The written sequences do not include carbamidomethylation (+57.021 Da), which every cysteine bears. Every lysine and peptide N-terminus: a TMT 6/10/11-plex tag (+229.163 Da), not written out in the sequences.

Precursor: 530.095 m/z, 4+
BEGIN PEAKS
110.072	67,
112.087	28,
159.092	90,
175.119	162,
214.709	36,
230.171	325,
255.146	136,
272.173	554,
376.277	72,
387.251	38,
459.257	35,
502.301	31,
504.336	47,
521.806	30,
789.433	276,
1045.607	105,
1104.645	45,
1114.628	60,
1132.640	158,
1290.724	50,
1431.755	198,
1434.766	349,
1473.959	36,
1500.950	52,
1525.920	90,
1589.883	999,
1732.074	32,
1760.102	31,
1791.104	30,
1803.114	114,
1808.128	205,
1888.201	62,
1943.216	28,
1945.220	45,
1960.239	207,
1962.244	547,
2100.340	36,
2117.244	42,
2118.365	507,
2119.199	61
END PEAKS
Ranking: {"GAAKTKQQLQK": "90%"}
Modifications: only the fixed ones
Theoretical neutral mass: 2116.3503 Da
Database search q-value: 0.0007
Order not fixed by the main ion series: G1-A2, A3-Q8
Fragment ions:
cleaved tag 230.171
y(1) 376.277
y(2) 504.336
b(8) 1500.950
y(9) 1760.102

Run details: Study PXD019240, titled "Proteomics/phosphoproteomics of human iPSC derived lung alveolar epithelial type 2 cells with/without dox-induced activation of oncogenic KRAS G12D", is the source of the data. The sample material stems from Homo sapiens. Sample conditions: strain: iPSC line with NKX2-1 GFP and SFTPC tdTomato reporters; material: iPSC-derived alveolar epithelial type 2 cells; genotype: doxycycline-inducible KRAS G12D in AAVS1; extract: whole proteome; tmt mix: doxycycline vs vehicle. Protease used: trypsin. MS used: Q Exactive HF-X. The software merged each recognised isotope cluster into one peak at charge 1.